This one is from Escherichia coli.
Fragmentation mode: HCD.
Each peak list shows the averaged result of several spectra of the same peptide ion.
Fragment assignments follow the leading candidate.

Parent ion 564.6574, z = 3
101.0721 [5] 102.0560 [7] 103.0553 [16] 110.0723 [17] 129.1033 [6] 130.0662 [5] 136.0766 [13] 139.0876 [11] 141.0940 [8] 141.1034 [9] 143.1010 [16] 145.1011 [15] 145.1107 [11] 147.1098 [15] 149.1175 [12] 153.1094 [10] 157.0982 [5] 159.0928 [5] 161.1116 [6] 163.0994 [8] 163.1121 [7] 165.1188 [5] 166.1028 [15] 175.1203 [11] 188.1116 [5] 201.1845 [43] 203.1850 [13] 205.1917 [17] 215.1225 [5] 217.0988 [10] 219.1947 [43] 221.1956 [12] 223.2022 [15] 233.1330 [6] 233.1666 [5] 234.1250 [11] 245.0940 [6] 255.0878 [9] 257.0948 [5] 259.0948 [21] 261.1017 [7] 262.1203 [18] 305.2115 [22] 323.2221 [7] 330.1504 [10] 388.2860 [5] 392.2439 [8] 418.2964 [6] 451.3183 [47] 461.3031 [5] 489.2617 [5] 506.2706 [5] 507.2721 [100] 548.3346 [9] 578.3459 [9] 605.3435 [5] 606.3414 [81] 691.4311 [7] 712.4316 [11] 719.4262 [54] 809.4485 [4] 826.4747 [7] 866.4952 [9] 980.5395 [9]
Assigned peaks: 451.3183 -> y1 +K(itraq8), 712.4316 -> y3 +FN, 826.4747 -> y4 +N, 392.2439 -> b1 +(itraq8)-S, 507.2721 -> b2 +D, 606.3414 -> b3 +V, 719.4262 -> b4 +L, 866.4952 -> b5 +F, 980.5395 -> b6 +N, 548.3346 -> y2-17, 809.4485 -> y4-17, 489.2617 -> b2-18, 578.3459 -> a3, 691.4311 -> a4, 305.2115 -> cleaved tag
Sequences that fit:
- (itraq8)-SDVLFNFNK(itraq8) [0.99]
Calculated mass: 1690.9504 Da
Intensity explained: 42%
Source protein: Outer membrane protein A (ompA, P0A910)
Taxon: Escherichia coli
Residues whose order the peaks leave open: F7-N8